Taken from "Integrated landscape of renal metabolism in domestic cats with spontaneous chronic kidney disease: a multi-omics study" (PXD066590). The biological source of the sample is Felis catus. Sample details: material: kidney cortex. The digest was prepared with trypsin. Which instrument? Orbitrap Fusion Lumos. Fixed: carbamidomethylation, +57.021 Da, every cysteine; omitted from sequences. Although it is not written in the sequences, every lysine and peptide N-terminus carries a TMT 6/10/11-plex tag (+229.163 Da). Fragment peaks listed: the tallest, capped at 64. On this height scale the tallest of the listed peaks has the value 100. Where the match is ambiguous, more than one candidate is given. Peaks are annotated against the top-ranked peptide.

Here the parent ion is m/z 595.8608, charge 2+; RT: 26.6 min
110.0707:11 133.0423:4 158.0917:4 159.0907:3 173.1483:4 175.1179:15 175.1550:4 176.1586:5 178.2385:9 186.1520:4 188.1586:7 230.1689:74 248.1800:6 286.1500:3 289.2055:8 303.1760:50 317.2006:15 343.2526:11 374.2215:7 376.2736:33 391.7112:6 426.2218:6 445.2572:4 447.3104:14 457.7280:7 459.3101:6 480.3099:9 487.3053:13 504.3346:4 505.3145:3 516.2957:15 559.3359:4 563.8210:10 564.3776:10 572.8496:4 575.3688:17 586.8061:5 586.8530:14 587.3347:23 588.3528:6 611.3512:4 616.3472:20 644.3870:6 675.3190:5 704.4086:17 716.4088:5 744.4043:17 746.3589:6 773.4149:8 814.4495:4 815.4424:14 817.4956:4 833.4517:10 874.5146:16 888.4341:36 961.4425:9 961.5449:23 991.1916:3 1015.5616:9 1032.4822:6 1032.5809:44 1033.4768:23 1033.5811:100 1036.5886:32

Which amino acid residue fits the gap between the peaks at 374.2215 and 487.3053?
Gap: 113.0838 | Match: leucine or isoleucine (L/I) | Residue mass: 113.0841

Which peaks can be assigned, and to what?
{"376.2736": "y1", "447.3104": "y2", "575.3688": "y3", "704.4086": "y4", "817.4956": "y5", "874.5146": "y6", "317.2006": "b1", "374.2215": "b2", "487.3053": "b3", "616.3472": "b4", "744.4043": "b5", "815.4424": "b6", "289.2055": "a1", "459.3101": "a3", "588.3528": "a4", "716.4088": "a5", "586.8530": "p-H2O++", "230.1689": "whole tag"}

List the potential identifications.
SGLEQAK
Reliability: 99%
Other candidates: none found
Probable second peptide in the scan: SQAAWDAGR (2+, m/z 595.81): y1 175.1179, y3 303.1760, b2 445.2572, b3 516.2957, b4 587.3347, y6 675.3190, y7 746.3589, b5 773.4149, b6 888.4341